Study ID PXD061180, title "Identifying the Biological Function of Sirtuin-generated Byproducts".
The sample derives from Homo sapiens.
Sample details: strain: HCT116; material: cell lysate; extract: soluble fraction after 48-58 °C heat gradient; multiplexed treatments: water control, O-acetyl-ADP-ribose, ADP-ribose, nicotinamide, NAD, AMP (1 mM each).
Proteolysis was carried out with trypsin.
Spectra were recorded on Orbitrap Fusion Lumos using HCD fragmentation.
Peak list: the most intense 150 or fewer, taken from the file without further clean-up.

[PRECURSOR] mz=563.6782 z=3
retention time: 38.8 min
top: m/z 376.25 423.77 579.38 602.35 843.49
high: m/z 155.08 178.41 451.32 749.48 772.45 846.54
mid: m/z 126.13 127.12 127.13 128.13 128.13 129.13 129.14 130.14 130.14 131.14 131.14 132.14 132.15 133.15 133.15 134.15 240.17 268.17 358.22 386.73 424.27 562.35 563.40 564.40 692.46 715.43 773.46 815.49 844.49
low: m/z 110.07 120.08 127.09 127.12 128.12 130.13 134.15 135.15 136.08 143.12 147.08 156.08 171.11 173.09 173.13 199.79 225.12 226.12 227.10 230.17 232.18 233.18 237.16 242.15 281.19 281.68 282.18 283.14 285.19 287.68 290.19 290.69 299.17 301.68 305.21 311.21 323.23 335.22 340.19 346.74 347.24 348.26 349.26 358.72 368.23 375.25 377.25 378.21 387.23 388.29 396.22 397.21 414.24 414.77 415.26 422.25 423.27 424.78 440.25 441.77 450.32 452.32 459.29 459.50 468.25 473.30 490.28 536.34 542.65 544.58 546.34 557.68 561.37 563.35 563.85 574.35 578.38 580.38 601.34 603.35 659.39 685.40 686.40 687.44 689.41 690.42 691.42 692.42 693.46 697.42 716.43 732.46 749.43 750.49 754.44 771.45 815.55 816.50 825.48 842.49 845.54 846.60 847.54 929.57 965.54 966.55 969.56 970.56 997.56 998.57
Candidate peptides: {"[TMTpro]-APELGAPGIQK[TMTpro]": "99%"}
Calculated monoisotopic mass: 1688.0118 Da | Precursor mass error: +0.6 ppm | Source protein: Protein timeless homolog (TIMELESS, Q9UNS1) | Organism: Homo sapiens | Measured neutral mass: 1688.013 Da
Assignments: 423.77 is y5²⁺; 843.49 is b6; 602.35 is b3; 376.25 is b1; 579.38 is y2; 451.32 is y1; 772.45 is b5; 155.08 is PG internal; 846.54 is y5; 749.48 is y4; 815.49 is a6; 268.17 is PGI internal; 424.27 is y5²⁺ 13C; 127.13 is tag reporter; 128.13 is tag reporter; 132.15 is tag reporter; 129.13 is tag reporter; 131.14 is tag reporter; 128.13 is tag reporter; 715.43 is b4; 127.12 is tag reporter; 131.14 is tag reporter; 844.49 is b6 13C; 132.14 is tag reporter; 129.14 is tag reporter; 692.46 is y3; 130.14 is tag reporter; 133.15 is tag reporter; 130.14 is tag reporter; 133.15 is tag reporter; 126.13 is tag reporter; 134.15 is tag reporter; 773.46 is b5 13C; 135.15 is tag reporter; 305.21 is tag ion; 396.22 is PGIQ internal; 997.56 is b8; 134.15 is tag reporter; 348.26 is a1; 580.38 is y2 13C; 281.68 is y2-NH3²⁺; 290.19 is y2²⁺; 603.35 is b3 13C; 750.49 is y4 13C; 847.54 is y5 13C; 561.37 is y2-H2O; 346.74 is y3²⁺; 127.09 is PG-CO internal; 143.12 is LG-CO internal; 452.32 is y1 13C; 732.46 is y4-NH3; 574.35 is a3; 415.26 is y5-NH3²⁺; 375.25 is y4²⁺; 687.44 is a4; 377.25 is b1 13C; 825.48 is b6-H2O; 557.68 is p-H2O³⁺; 227.10 is PE internal; 171.11 is LG internal; 816.50 is a6 13C; 397.21 is PELG internal; 242.15 is IQ internal; 226.12 is GAP internal; 998.57 is b8 13C; 459.29 is y6²⁺; 754.44 is b5-H2O; 716.43 is b4 13C; 693.46 is y3 13C; 283.14 is GAPG internal; 468.25 is PELGA internal; 969.56 is a8; 299.17 is GIQ internal; 697.42 is b4-H2O; 282.18 is y2-NH3²⁺ 13C; 156.08 is PG internal 13C; 424.78 is y5²⁺ 13C2; 473.30 is b2; 340.19 is PEL internal; 127.12 is tag reporter; 128.12 is tag reporter; 347.24 is y3²⁺ 13C; 290.69 is y2²⁺ 13C; 130.13 is tag reporter; 349.26 is a1 13C